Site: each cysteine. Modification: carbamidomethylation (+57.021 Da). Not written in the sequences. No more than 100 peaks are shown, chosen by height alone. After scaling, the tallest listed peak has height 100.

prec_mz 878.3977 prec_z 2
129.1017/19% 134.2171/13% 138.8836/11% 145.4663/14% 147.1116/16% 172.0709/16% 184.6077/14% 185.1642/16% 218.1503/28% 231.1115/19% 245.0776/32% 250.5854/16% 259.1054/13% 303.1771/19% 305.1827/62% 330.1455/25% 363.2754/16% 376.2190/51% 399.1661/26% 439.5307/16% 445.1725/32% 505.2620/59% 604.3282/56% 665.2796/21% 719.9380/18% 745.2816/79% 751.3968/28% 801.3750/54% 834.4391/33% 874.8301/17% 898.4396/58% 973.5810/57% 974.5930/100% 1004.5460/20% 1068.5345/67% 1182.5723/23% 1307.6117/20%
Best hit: [Gln->pyro-Glu]-QFADENGLM[Oxidation]FVEASAK
Estimated confidence: secure, 99%
Modified residues: cyclisation to pyroglutamate on the N-terminus and oxidation on M9
Formula: C77H114N18O27S
Calculated monoisotopic mass: 1754.7822 Da
Matched intensity: 62%
Cleavages seen: 14 of 15
Peaks accounted for: [(147.11, "y1 +K"), (218.15, "y2 +A"), (305.18, "y3 +S"), (376.22, "y4 +A"), (505.26, "y5 +E"), (604.33, "y6 +V"), (751.40, "y7 +F"), (898.44, "y8 +M[Oxidation]"), (1068.53, "y10 +GL"), (1182.57, "y11 +N"), (259.11, "b2 +[Gln->pyro-Glu]-QF"), (330.15, "b3 +A"), (445.17, "b4 +D"), (745.28, "b7 +ENG"), (129.10, "y1-18"), (834.44, "y8-64"), (1004.55, "y10-64"), (231.11, "a2"), (172.07, "internal NG"), (245.08, "internal DE")]

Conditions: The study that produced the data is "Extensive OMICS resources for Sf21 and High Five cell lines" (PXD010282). Species listed for the study: Spodoptera frugiperda and Trichoplusia ni. Recorded for this sample: strain: High Five; material: cells; extract: tryptic peptides, high pH reversed-phase prefractionated; method: MaxQuant Andromeda peak list, HCD FTMS. Peptides were produced with trypsin as the protease. Processing: isotope clusters collapsed and converted to charge 1; other peaks left as measured.